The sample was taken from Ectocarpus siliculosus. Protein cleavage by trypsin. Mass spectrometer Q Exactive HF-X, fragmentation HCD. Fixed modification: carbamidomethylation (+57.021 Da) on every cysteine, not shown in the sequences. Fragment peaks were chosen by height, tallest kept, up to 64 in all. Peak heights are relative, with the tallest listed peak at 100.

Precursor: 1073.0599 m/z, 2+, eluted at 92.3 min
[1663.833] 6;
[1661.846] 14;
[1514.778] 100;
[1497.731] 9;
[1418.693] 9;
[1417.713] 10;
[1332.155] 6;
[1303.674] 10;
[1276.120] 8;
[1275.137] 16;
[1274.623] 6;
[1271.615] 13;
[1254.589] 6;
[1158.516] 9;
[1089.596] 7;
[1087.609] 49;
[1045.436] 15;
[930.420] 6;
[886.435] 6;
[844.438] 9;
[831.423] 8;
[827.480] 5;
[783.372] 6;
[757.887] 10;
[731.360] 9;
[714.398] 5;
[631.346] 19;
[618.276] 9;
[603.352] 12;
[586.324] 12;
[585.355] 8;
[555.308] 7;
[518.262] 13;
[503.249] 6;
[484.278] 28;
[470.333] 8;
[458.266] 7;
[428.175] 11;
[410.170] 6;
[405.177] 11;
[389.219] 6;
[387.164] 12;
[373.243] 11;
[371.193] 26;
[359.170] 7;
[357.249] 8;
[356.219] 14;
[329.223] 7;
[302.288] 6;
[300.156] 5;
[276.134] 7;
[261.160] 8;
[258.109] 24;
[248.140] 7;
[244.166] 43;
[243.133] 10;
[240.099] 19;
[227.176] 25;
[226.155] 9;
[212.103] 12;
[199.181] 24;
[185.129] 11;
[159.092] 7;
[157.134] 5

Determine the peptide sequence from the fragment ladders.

Precursor record: m/z 1073.0599 | charge 2+ | neutral mass 2144.105 Da.

y ions, from the C-terminus, starting at water plus a proton (19.018):
y2 244.166: +225.148 = a gap consistent with K + P
y3 357.249: +113.083 = L/I
y4 470.333: +113.084 = L/I
y5 585.355: +115.022 = D
y6 714.398: +129.043 = E
y7 827.480: +113.082 = L/I
y9 1087.609: +260.129 = a gap consistent with L/I + M(+15.99), or P + Y
y11 1303.674: +216.065 = a gap consistent with D + T, or E + S
y12 1417.713: +114.039 = N
y13 1514.778: +97.065 = P
y14 1661.846: +147.068 = F
Mass difference, last y ion to MH+: 483.27 = an open gap

b ladder, starting at 1.007 for a proton, read from the N-terminus:
b2 227.176: +226.169 = a mass that would fit L/I + L/I
b3 356.219: +129.043 = E
b4 484.278: +128.059 = Q
b5 631.346: +147.068 = F

Together the steps give [226.169 Da]EQFPN[216.065 Da][260.129 Da]LEDLL[225.148 Da], with each open stretch written as its mass. Read L as L or I.

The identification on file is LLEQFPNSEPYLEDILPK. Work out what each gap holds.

- LL: calculated 226.168, observed 226.169
- SE: calculated 216.075, observed 216.065
- PY: calculated 260.116, observed 260.129
- PK: calculated 225.148, observed 225.148
Whole peptide: calculated 2144.104 Da, measured 2144.105.

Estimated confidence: 99%
Peak assignments: [(199.181, "a2"), (212.103, "int PN"), (226.155, "y2-H2O"), (227.176, "b2"), (240.099, "int EQ-H2O"), (243.133, "int LE"), (244.166, "y2"), (248.140, "int QF-CO"), (258.109, "int EQ"), (276.134, "int QF"), (356.219, "b3"), (357.249, "y3"), (359.170, "int FPN"), (371.193, "int LEQ"), (387.164, "int EQF-H2O"), (405.177, "int EQF"), (428.175, "int PNSE"), (470.333, "y4"), (484.278, "b4"), (503.249, "int EPYL"), (518.262, "int LEQF"), (585.355, "y5"), (603.352, "a5"), (618.276, "int PYLED"), (631.346, "b5"), (714.398, "y6"), (731.360, "int PYLEDI"), (757.887, "y13²⁺"), (827.480, "y7"), (831.423, "y14²⁺"), (886.435, "y15-H2O²⁺"), (1087.609, "y9"), (1303.674, "y11"), (1417.713, "y12"), (1497.731, "y13-NH3"), (1514.778, "y13"), (1661.846, "y14")]